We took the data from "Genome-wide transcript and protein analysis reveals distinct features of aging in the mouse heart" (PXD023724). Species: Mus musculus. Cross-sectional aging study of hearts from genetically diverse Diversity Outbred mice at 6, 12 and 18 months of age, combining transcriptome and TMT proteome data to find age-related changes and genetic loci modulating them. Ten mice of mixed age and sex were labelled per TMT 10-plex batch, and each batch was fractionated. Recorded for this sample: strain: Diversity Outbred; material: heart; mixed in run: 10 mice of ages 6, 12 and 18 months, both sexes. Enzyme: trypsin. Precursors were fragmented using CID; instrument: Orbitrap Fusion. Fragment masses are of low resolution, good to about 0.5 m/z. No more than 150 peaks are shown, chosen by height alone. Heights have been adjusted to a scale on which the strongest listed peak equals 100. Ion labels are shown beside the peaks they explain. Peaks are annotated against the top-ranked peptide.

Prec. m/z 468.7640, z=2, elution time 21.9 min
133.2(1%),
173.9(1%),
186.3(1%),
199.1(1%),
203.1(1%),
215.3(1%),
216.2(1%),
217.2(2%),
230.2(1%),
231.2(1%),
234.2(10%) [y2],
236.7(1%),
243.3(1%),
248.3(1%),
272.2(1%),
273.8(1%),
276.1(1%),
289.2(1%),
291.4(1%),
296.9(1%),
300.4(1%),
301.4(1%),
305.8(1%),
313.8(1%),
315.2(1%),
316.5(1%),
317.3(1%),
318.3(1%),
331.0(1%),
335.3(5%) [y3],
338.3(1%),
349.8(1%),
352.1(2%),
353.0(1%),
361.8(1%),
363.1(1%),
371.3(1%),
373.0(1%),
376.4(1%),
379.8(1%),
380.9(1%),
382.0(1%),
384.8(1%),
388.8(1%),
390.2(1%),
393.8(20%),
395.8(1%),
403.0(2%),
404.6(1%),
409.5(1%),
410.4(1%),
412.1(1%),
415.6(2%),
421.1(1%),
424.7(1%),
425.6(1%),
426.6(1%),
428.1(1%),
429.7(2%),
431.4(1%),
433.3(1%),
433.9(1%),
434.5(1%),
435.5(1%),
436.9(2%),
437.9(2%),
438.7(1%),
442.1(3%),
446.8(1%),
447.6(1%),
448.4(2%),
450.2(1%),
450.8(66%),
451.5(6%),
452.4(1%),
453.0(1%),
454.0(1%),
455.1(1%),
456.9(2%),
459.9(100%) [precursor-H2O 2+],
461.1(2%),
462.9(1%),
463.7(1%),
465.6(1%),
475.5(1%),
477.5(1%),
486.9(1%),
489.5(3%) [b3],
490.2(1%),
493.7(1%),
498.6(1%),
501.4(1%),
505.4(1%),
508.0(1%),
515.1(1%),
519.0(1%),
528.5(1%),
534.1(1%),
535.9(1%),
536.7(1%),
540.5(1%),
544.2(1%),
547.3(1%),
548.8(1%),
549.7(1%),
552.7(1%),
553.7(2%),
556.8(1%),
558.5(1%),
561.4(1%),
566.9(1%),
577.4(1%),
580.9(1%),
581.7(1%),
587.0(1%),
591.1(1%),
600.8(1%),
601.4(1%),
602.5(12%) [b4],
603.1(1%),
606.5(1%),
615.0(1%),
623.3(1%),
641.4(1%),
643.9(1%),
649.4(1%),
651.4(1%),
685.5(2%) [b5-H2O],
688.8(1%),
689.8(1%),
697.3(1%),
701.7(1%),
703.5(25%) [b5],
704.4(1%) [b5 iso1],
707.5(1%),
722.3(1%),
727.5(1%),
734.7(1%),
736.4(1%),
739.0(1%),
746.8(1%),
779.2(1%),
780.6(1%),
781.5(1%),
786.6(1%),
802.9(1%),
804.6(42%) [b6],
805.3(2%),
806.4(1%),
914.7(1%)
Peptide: (tmt)-TGTLTTN, high, 95%
Chemical formula: C36[13C]4H70N9[15N]O15 | Calculated monoisotopic mass: 935.5127 Da | Precursor error: +0.8 ppm | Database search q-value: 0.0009 | Neutral mass: 935.513 Da | Termini: one end was not made by the enzyme | Order not fixed by the main ion series: T1-T3